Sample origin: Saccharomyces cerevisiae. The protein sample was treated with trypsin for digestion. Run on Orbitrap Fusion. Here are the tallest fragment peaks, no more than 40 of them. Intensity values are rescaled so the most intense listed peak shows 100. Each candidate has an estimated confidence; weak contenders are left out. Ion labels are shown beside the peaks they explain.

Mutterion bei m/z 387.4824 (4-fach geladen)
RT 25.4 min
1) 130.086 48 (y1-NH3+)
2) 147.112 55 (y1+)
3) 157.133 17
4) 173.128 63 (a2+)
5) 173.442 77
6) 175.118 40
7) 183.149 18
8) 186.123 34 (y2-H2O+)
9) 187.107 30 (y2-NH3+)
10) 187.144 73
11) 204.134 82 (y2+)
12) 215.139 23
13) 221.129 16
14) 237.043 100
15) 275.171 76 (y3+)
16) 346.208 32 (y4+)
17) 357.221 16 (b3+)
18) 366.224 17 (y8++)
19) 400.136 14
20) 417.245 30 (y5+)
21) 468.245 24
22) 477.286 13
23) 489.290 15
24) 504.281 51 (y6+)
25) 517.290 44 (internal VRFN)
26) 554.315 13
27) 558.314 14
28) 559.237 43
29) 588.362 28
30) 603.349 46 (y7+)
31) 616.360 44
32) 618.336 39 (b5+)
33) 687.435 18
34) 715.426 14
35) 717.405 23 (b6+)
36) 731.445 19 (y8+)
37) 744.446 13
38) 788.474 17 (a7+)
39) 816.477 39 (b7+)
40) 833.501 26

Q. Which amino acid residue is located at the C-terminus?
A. It is lysine (K).

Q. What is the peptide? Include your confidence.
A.
#1 TVRFNVVKVSAAAGK, probability 99%